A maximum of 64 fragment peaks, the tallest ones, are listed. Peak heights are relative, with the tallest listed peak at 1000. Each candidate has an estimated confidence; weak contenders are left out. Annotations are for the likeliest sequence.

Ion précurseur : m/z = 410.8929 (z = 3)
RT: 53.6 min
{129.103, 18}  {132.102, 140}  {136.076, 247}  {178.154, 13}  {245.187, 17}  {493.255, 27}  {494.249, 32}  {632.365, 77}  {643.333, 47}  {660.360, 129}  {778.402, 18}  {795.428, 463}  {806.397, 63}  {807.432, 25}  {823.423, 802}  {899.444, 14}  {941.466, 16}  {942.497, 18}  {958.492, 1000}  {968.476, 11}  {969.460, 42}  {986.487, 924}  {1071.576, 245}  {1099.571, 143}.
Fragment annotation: 132.10 -> y1 +L, 245.19 -> y2 +L, 660.36 -> b5, 823.42 -> b6 +Y, 986.49 -> b7 +Y, 1099.57 -> b8 +L, 643.33 -> b5-NH3, 806.40 -> b6-NH3, 968.48 -> b7-H2O, 969.46 -> b7-NH3, 632.37 -> a5, 795.43 -> a6, 958.49 -> a7, 1071.58 -> a8, 136.08 -> Y immonium
Leading candidate: RRPSYYYLL 99%
Modified residues: none; Elemental formula: C59H87N15O14; Calculated monoisotopic mass: 1229.6557 Da; Matched intensity: 96%; Bond coverage: 4 of 8; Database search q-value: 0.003; Organism: Homo sapiens; Measured neutral mass: 1229.657 Da

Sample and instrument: Sampled organism(s): Homo sapiens. Experimental condition: strain: ECN90 beta-cell line; material: pancreatic beta cells; treatment: interferon-alpha; fraction: even HPLC fractions pool. Measurement was carried out with no protease digestion. Instrument: Q Exactive HF.